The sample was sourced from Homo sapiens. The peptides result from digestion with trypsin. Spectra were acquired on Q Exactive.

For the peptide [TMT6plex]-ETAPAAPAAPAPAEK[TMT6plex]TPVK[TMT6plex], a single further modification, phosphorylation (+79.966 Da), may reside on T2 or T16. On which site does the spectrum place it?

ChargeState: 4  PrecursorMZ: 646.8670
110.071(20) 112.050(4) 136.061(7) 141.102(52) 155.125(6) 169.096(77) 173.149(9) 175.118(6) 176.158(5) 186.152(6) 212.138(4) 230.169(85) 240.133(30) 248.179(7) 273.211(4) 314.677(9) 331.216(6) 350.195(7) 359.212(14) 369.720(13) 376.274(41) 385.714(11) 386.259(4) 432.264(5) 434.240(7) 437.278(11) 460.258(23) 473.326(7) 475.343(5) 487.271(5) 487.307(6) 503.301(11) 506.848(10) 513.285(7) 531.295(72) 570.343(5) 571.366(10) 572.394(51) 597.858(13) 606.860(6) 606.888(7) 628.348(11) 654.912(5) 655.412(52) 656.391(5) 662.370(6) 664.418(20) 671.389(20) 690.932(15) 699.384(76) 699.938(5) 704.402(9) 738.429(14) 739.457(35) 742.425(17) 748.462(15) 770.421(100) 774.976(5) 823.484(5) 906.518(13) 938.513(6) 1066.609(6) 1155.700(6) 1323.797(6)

The location is T16: [TMT6plex]-ETAPAAPAAPAPAEK[TMT6plex]T[Phospho]PVK[TMT6plex]. The site that agrees with b3 at 531.295, b5 at 699.384 and b6 at 770.421 is T16 and not T2.

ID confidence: 0.99
Peak assignments:
b6: 770.421
cleaved tag: 230.169
internal AP: 169.096
b5: 699.384
b3: 531.295
internal AP-CO: 141.102
y8-H3PO4^2: 655.412
y3: 572.394
y1: 376.274
y10-H3PO4^2: 739.457
internal APA: 240.133
b2: 460.258
a5: 671.389
a6: 742.425
y9-H3PO4^2: 690.932
b1: 359.212
a3: 503.301
b4: 628.348
y6-H3PO4^2: 571.366
y5-H3PO4^2: 506.848
y8^2: 704.402
y7-H3PO4^2: 606.888
b3-H2O: 513.285
a1: 331.216
internal EK[TMT6plex]: 487.307
b8: 938.513
internal PAPAEK[TMT6plex]: 823.484
y11-H3PO4^2: 774.976
a2: 432.264
y2: 475.343